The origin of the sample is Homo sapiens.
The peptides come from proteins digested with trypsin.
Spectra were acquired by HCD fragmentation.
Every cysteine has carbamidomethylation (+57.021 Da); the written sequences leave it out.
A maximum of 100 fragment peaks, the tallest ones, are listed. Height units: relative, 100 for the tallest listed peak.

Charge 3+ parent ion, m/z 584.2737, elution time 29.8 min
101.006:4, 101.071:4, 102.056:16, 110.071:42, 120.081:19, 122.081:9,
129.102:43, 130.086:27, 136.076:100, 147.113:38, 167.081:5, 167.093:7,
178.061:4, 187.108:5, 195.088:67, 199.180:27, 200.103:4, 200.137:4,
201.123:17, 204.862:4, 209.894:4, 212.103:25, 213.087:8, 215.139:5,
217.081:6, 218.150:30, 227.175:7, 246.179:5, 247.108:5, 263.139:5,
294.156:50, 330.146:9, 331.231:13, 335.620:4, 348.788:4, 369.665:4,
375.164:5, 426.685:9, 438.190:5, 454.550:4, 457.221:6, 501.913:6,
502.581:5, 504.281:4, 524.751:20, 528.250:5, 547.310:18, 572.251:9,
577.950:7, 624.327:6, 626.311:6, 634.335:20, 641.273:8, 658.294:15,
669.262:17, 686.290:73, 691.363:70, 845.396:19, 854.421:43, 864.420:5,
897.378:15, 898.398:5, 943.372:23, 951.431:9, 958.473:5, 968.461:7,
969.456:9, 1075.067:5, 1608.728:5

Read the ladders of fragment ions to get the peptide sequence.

The 3+ precursor at m/z 584.2737 corresponds to a neutral mass of 1749.799 Da.

y ions: C-terminus first, starting mass water plus a proton (19.018):
y1 147.113: +128.095 = K
y2 218.150: +71.037 = A
y3 331.231: +113.081 = L/I
y5 547.310: +216.079 = possibly D + T, or E + S (order not shown)
y6 634.335: +87.025 = S
y7 691.363: +57.028 = G
y8 854.421: +163.058 = Y
y9 968.461: +114.040 = N
Subtract the last y ion from the whole peptide (MH+): 782.35 = an unassigned stretch

b-ion ladder, read starting at the N-terminus, from a single proton (1.007):
b2 195.088: +194.081 = possibly G + H (order not shown)
b3 294.156: +99.068 = V
b4 457.221: +163.065 = Y
b5 572.251: +115.030 = perhaps D
b6 686.290: +114.039 = N
b8 897.378: +211.088 = possibly N + P (order not shown)

Across the two ladders, b 686.290 to the complement of y 968.461: 97.06 = P

These steps get as far as [194.081]VY[115.030]NPNYGS[216.079]LAK, leaving the gaps open. I and L are not distinguished.

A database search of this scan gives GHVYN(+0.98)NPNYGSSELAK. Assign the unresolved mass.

194.081: GH, 194.080 by calculation
115.030: N(+0.98), 115.027 by calculation
216.079: SE, 216.075 by calculation
The peptide's calculated mass is 1749.796 Da.

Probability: 90%
Competing matches: GHVYNN(+0.98)PNYGSSELAK - 5%
Annotated peaks, assuming the first: 102.056 is imm. E | 110.071 is imm. H | 129.102 is y1-H2O+ | 130.086 is y1-NH3+ | 136.076 is imm. Y | 147.113 is y1+ | 167.093 is a2+ | 195.088 is b2+ | 200.137 is y2-H2O+ | 201.123 is y2-NH3+ | 212.103 is internal-NP | 217.081 is internal-SE | 218.150 is y2+ | 263.139 is internal-VY | 294.156 is b3+ | 331.231 is y3+ | 375.164 is internal-PNY | 457.221 is b4+ | 524.751 is y10-NH3++ | 547.310 is y5+ | 572.251 is b5+ | 634.335 is y6+ | 658.294 is a6+ | 669.262 is b6-NH3+ | 686.290 is b6+ | 691.363 is y7+ | 854.421 is y8+ | 897.378 is b8+ | 951.431 is y9-NH3+ | 968.461 is y9+